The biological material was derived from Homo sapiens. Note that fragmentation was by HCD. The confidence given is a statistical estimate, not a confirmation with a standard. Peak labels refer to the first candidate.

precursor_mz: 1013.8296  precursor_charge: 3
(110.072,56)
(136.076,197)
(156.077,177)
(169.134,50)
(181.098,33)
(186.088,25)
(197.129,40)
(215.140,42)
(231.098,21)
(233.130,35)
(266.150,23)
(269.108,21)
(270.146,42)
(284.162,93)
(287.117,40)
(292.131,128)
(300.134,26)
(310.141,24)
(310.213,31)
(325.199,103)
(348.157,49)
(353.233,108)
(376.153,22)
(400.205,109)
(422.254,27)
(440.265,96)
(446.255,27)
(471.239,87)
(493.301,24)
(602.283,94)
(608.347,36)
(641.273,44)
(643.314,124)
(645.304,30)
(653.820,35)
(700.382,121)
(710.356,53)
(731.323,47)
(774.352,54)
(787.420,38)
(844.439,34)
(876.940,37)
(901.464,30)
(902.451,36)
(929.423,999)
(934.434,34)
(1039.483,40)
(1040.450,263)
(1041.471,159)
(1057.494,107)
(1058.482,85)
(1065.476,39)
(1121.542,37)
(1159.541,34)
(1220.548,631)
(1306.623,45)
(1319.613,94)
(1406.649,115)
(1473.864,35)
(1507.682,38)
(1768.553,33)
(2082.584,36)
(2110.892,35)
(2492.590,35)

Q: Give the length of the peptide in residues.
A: A total of 27 residues.

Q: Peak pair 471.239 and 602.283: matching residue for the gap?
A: Spacing 131.044 -> methionine (M), residue mass 131.040.

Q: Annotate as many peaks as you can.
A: {"156.077": "y1 +H", "287.117": "y2 +M", "400.205": "y3 +L", "471.239": "y4 +A", "602.283": "y5 +M", "731.323": "y6 +E", "929.423": "y8 +PT", "1057.494": "y9 +Q", "1220.548": "y10 +Y", "1319.613": "y11 +V", "1406.649": "y12 +S", "1507.682": "y13 +T", "353.233": "b3 +RPV", "440.265": "b4 +S", "700.382": "b6 +PY", "787.420": "b7 +S", "844.439": "b8 +G", "1121.542": "b10 +YN", "1306.623": "b12 +GQ", "653.820": "b12++", "710.356": "b13++ +L", "269.108": "y2-H2O", "1039.483": "y9-H2O", "1040.450": "y9-NH3", "422.254": "b4-H2O", "645.304": "b12-NH3++", "901.464": "b17-H2O++", "169.134": "int(PV-CO)", "186.088": "int(GQ)", "197.129": "int(PV)", "215.140": "int(LT)", "231.098": "int(TE)", "266.150": "int(PVS-H2O)", "284.162": "int(PVS)", "292.131": "int(YQ)", "300.134": "int(NGQ)", "348.157": "int(SPY)", "643.314": "int(PTEMAL)", "110.072": "imm(H)", "136.076": "imm(Y)"}

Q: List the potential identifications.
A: RPVSPYSGYNGQLLTSVYQPTEMALMH
Conf.: almost certain, 99%
Alternative assignments: nothing close

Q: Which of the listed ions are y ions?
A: y1, y2, y3, y4, y5, y6, y8, y9, y10, y11, y12 and y13.

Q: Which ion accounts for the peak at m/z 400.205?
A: The ion y3 accounts for m/z 400.205: the last 3 residues (LMH), charge 1+.

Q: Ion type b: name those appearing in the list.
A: b3, b4, b6, b7, b8, b10, b12 and b13.

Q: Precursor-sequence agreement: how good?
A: m/z (calc) = 1013.8283; error = +1.3 ppm.